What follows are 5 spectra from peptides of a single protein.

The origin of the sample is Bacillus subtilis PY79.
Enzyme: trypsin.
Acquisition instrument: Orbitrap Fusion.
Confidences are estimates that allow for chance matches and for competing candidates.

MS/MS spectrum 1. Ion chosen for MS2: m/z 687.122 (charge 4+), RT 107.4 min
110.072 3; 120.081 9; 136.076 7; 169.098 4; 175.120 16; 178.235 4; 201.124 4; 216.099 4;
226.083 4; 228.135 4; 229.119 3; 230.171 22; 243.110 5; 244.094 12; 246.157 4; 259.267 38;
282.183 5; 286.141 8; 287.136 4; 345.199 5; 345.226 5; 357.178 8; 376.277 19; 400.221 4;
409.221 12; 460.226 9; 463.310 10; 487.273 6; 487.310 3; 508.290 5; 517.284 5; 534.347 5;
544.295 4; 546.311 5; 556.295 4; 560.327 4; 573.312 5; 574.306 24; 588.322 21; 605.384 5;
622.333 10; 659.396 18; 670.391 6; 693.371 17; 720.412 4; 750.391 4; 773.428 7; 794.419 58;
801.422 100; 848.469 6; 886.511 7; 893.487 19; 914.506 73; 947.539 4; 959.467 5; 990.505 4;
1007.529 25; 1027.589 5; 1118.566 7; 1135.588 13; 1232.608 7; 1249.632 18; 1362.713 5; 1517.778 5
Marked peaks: 175.120 y1 +R, 246.157 y2 +A, 345.226 y3 +V, 508.290 y4 +Y, 622.333 y5 +N, 693.371 y6 +A, 794.419 y7 +T, 893.487 y8 +V, 1007.529 y9 +N, 1135.588 y10 +Q, 1249.632 y11 +N, 1362.713 y12 +L, 345.199 b1 +[+229.1629]-D, 460.226 b2 +D, 573.312 b3 +I, 801.422 b5 +DL, 914.506 b6 +L, 1027.589 b7 +L, 990.505 y9-NH3, 1118.566 y10-NH3, 1232.608 y11-NH3, 773.428 a5, 886.511 a6, 201.124 internal VT, 228.135 internal LN, 229.119 internal DI, 243.110 internal NQ, 244.094 internal AGD, 286.141 internal GDL, 287.136 internal TAN, 357.178 internal LAGD, 136.076 immonium Y, 230.171 cleaved tag
Proposed peptide: [+229.1629]-DDIDLLLAGDLLNQNVTANYVAR
Confidence: 0.99

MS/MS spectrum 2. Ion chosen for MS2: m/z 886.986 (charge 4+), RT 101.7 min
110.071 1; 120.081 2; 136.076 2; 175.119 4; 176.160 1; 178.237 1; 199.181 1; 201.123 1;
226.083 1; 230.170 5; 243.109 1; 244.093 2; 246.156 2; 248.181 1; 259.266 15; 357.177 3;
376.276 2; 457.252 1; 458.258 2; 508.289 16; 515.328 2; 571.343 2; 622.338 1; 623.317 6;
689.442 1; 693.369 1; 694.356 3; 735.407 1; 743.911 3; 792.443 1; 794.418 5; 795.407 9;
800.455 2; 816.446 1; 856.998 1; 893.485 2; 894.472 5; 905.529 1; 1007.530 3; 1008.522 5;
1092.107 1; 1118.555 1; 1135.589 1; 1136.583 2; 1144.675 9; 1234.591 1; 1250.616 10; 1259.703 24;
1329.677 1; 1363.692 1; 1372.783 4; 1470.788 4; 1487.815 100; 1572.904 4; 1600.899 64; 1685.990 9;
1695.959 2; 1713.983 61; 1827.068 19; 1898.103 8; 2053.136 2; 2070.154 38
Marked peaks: 175.119 y1 +R, 246.156 y2 +A, 508.289 y4 +YV, 622.338 y5 +N, 693.369 y6 +A, 794.418 y7 +T, 893.485 y8 +V, 1007.530 y9 +N, 1135.589 y10 +Q, 458.258 b2 +[+229.1629]-NN, 571.343 b3 +L, 515.328 b5^2+ +TK[+229.1629], 1144.675 b6 +D, 1259.703 b7 +D, 1372.783 b8 +I, 1487.815 b9 +D, 1600.899 b10 +L, 1713.983 b11 +L, 1827.068 b12 +L, 1898.103 b13 +A, 2070.154 b15 +GD, 1118.555 y10-NH3, 1470.788 b9-NH3, 735.407 b9-H2O^2+, 792.443 b10-NH3^2+, 1695.959 b11-H2O, 905.529 b12-NH3^2+, 2053.136 b15-NH3, 1572.904 a10, 1685.990 a11, 201.123 internal VT, 243.109 internal NQ, 244.093 internal AGD, 357.177 internal LAGD, 136.076 immonium Y, 230.170 cleaved tag
Proposed peptide: [+229.1629]-NNLTK[+229.1629]DDIDLLLAGDLLNQNVTANYVAR
Confidence: 0.99

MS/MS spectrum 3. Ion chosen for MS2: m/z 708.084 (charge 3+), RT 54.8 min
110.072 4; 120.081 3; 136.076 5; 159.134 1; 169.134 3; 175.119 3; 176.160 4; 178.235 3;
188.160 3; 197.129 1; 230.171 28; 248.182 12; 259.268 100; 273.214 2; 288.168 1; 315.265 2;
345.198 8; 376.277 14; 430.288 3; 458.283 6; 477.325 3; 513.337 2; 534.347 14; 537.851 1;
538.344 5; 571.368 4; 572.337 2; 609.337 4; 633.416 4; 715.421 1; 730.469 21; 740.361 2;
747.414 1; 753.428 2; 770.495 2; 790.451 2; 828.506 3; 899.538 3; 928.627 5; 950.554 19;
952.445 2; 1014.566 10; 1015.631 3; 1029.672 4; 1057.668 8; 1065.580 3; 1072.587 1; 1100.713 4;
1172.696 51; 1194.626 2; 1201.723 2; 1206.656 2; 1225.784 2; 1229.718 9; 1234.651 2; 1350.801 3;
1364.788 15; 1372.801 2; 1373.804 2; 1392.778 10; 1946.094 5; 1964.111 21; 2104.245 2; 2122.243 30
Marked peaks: 376.277 y1 +K[+229.1629], 477.325 y2 +T, 534.347 y3 +G, 633.416 y4 +V, 730.469 y5 +P, 950.554 y7 +GY, 1065.580 y8 +D, 1194.626 y9 +E, 345.198 b1 +[+229.1629]-D, 458.283 b2 +I, 571.368 b3 +L, 928.627 b4 +K[+229.1629], 1057.668 b5 +E, 1172.696 b6 +D, 1229.718 b7 +G, 1392.778 b8 +Y, 430.288 a2, 1029.672 a5, 1201.723 a7, 1364.788 a8, 2122.243 precursor, 715.421 internal LK[+229.1629]ED, 136.076 immonium Y, 230.171 cleaved tag
Proposed peptide: [+229.1629]-DILK[+229.1629]EDGYPVGTK[+229.1629]
Confidence: 0.99

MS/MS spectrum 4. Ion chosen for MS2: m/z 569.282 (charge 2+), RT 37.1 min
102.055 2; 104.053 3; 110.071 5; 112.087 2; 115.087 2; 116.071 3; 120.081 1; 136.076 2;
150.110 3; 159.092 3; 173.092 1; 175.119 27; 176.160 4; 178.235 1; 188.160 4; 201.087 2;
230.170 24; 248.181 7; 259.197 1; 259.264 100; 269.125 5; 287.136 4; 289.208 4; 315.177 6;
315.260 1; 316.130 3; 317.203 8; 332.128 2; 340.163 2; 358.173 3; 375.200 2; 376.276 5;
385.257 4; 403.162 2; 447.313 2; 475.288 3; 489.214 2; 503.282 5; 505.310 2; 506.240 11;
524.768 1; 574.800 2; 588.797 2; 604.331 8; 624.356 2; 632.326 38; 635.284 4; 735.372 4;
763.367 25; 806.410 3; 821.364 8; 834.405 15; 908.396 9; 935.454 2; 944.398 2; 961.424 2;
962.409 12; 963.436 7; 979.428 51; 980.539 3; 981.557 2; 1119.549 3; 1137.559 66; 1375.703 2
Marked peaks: 175.119 y1 +R, 375.200 y3 +AE, 506.240 y4 +M, 635.284 y5 +E, 821.364 y6 +W, 317.203 b1 +[+229.1629]-S, 503.282 b2 +W, 632.326 b3 +E, 763.367 b4 +M, 834.405 b5 +A, 287.136 y2-NH3, 358.173 y3-NH3, 489.214 y4-NH3, 289.208 a1, 475.288 a2, 604.331 a3, 735.372 a4, 806.410 a5, 1137.559 precursor, 332.128 internal EMA, 102.055 immonium E, 104.053 immonium M, 112.087 immonium R-NH3, 159.092 immonium W, 230.170 cleaved tag
Proposed peptide: [+229.1629]-SWEMAER
Confidence: 0.99

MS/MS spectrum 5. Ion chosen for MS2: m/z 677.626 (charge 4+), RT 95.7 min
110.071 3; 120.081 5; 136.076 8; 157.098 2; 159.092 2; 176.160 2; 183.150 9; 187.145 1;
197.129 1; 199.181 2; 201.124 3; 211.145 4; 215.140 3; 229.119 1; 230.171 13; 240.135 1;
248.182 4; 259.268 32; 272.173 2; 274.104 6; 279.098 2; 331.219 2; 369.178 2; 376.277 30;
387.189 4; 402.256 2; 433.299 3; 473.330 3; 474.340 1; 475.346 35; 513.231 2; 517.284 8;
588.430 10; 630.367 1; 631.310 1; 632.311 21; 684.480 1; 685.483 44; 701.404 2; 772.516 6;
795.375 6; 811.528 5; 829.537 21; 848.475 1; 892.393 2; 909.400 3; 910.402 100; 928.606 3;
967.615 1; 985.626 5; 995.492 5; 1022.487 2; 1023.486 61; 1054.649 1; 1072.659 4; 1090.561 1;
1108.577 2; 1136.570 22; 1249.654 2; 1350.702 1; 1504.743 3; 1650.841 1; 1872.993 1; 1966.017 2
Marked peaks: 376.277 y1 +K[+229.1629], 475.346 y2 +V, 588.430 y3 +I, 685.483 y4 +P, 772.516 y5 +S, 829.537 y6 +G, 928.606 y7 +V, 985.626 y8 +G, 1072.659 y9 +S, 331.219 b1 +[+229.1629]-T, 402.256 b2 +A, 517.284 b3 +D, 632.311 b4 +D, 795.375 b5 +Y, 910.402 b6 +D, 1023.486 b7 +L, 1136.570 b8 +I, 1249.654 b9 +L, 1350.702 b10 +T, 811.528 y6-H2O, 967.615 y8-H2O, 1054.649 y9-H2O, 892.393 b6-H2O, 1504.743 b12-H2O, 995.492 a7, 1108.577 a8, 157.098 internal GV, 183.150 internal PI-CO, 187.145 internal LT-CO, 197.129 internal LT-H2O, 201.124 internal LS, 211.145 internal PI, 215.140 internal LT, 229.119 internal DL, 274.104 internal TGD, 279.098 internal DY, 387.189 internal LTGD, 136.076 immonium Y, 230.171 cleaved tag
Proposed peptide: [+229.1629]-TADDYDLILTGDLSGVGSPIVK[+229.1629]
Confidence: 0.99

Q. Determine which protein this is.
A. Stage V sporulation protein AD (spoVAD, P40869).

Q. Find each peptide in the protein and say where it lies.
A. SWEMAER (50-56), NNLTKDDIDLLLAGDLLNQNVTANYVAR (70-97), DDIDLLLAGDLLNQNVTANYVAR (75-97), TADDYDLILTGDLSGVGSPIVK (223-244), DILKEDGYPVGTK (245-257).

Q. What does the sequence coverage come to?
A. In residues: 70 of 338, or 21%.